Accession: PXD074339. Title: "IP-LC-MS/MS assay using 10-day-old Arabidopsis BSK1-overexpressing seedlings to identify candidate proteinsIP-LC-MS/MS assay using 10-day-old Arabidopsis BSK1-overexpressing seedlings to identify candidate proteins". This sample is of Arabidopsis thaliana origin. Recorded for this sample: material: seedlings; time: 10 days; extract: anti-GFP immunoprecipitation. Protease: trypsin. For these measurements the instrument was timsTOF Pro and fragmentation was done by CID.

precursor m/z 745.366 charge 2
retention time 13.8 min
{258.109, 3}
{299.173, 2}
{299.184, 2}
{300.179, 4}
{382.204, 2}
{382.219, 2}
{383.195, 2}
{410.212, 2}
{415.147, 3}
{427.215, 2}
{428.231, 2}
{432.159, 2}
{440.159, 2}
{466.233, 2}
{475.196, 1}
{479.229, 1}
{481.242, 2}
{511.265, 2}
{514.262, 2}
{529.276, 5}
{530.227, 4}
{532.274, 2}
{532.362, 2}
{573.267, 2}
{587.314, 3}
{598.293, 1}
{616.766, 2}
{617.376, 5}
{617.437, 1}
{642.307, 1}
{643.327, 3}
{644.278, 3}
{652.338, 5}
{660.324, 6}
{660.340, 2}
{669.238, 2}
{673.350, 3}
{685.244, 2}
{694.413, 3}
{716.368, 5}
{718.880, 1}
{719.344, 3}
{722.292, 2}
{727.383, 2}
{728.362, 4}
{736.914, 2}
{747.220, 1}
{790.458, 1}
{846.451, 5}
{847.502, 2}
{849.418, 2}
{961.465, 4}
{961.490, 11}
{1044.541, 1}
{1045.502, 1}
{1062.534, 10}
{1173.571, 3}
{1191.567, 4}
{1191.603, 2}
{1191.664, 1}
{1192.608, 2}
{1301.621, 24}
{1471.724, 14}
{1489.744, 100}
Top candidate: GLQETDGGDSNRLK
ID confidence: highly likely
PTMs: none
Monoisotopic mass: 1488.7168 Da
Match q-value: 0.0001
Measured neutral mass: 1488.717 Da
Order taken from the database: G1-L2, G7-D9, S10-K14
Fragment annotation: 299.173: b3 | 410.212: b4-H2O | 481.242: y9++ | 511.265: b5-H2O | 529.276: b5 | 617.376: y5 | 644.278: b6 | 660.324: y12++ | 846.451: y8 | 961.465: y9 | 1045.502: y10-NH3 | 1062.534: y10 | 1173.571: y11-H2O | 1191.567: y11 | 1301.621: y12-H2O | 1489.744: precursor